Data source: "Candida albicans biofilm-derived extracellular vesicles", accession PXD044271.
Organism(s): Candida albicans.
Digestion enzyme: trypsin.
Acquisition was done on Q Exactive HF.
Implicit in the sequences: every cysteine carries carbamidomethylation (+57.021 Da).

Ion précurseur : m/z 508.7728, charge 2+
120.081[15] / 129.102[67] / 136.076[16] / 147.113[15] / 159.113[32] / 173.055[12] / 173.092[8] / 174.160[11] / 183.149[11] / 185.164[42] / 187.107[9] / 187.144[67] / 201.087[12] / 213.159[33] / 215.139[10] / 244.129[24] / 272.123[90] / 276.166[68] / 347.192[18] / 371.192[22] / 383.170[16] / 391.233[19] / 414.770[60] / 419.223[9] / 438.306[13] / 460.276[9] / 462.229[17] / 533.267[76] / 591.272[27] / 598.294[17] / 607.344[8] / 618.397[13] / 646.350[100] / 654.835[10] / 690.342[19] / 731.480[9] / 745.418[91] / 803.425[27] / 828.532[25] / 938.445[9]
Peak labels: 173.06: b2, 185.16: VI-CO internal, 213.16: VI internal, 244.13: a3, 272.12: b3, 276.17: y2, 371.19: b4, 462.23: y4, 533.27: y5, 646.35: y6, 745.42: y7
Proposed sequence: DGVVIAADTR - 99%
Modified residues: none
Calculated mass: 1015.5298 Da
Protein: proteasome endopeptidase complex (PUP1, A0A1D8PU67)
Taxon: Candida albicans
Measured neutral mass: 1015.531 Da
Residues whose order the peaks leave open: D1-G2, A7-D8, T9-R10
Probable second peptide in the scan: TIIKESDEFIAEK (3+, m/z 508.27): 147.11: y1, 215.14: b2, 347.19: y3, 460.28: y4, 607.34: y5, 938.45: y8